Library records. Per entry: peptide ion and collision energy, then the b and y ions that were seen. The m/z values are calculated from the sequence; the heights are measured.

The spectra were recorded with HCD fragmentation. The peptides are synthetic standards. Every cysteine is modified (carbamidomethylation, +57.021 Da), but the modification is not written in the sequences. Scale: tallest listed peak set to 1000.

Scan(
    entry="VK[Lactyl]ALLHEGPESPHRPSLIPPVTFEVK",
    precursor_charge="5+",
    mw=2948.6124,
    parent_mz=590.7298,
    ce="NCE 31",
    mz_array=[147.113, 246.181, 300.192, 361.708, 367.732, 371.229, 375.224, 410.234, 432.253, 458.761, 509.290, 522.292, 541.958, 573.811, 597.397, 603.320, 623.340, 641.015, 678.709, 696.381, 722.408, 734.383, 734.456, 812.434, 819.461, 863.499, 904.476, 916.514, 920.520, 961.018, 1017.560, 1017.573, 1044.068, 1146.615, 1233.661],
    intensity_array=[256, 228, 354, 15, 41, 157, 101, 74, 56, 1000, 61, 109, 7, 25, 3, 467, 394, 613, 311, 37, 191, 43, 28, 68, 603, 46, 81, 373, 45, 516, 41, 41, 12, 4, 6],
    ion=["y1", "y2", "b2", "y6^2", "b6^2", "b3", "y3", "y7^2", "b7^2", "y8^2", "b9^2", "y4", "b14^3", "b10^2", "b5", "b16^3", "y5", "b17^3", "b18^3", "y19^3", "y6", "b13^2", "b6", "b14^2", "y7", "b7", "b16^2", "y8", "b8", "b17^2", "b18^2", "b9", "y19^2", "b10", "y22^2"]
)

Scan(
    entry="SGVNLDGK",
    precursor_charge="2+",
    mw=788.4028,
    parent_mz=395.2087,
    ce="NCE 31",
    mz_array=[145.061, 147.113, 204.134, 244.129, 319.161, 323.182, 358.172, 432.245, 471.256, 546.288, 586.283, 643.305, 645.357, 702.378],
    intensity_array=[236, 444, 384, 236, 307, 116, 15, 217, 26, 1000, 10, 32, 248, 165],
    ion=["b2", "y1", "y2", "b3", "y3", "y6^2", "b4", "y4", "b5", "y5", "b6", "b7", "y6", "y7"]
)

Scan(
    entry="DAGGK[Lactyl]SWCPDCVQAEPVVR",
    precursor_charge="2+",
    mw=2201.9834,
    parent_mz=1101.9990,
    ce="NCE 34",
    mz_array=[175.119, 187.071, 244.093, 274.187, 301.114, 373.256, 470.309, 501.230, 588.262, 599.351, 670.388, 774.342, 798.447, 897.515],
    intensity_array=[265, 39, 55, 97, 85, 25, 1000, 157, 84, 185, 192, 44, 292, 132],
    ion=["y1", "b2", "b3", "y2", "b4", "y3", "y4", "b5", "b6", "y5", "y6", "b7", "y7", "y8"]
)

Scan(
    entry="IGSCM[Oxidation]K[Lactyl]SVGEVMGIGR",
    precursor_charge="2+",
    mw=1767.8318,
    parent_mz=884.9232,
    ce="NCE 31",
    mz_array=[171.113, 175.119, 232.140, 258.145, 345.224, 402.246, 418.175, 533.286, 565.211, 602.821, 632.355, 676.339, 761.397, 799.870, 818.419, 852.359, 917.487, 1004.519, 1008.449, 1204.635, 1351.671, 1594.727],
    intensity_array=[111, 449, 777, 113, 110, 525, 8, 525, 80, 4, 276, 81, 244, 15, 1000, 6, 425, 941, 13, 356, 96, 2],
    ion=["b2", "y1", "y2", "b3", "y3", "y4", "b4", "y5", "b5", "y11^2", "y6", "y12^2", "y7", "y14^2", "y8", "b7", "y9", "y10", "b9", "y11", "y12", "b15"]
)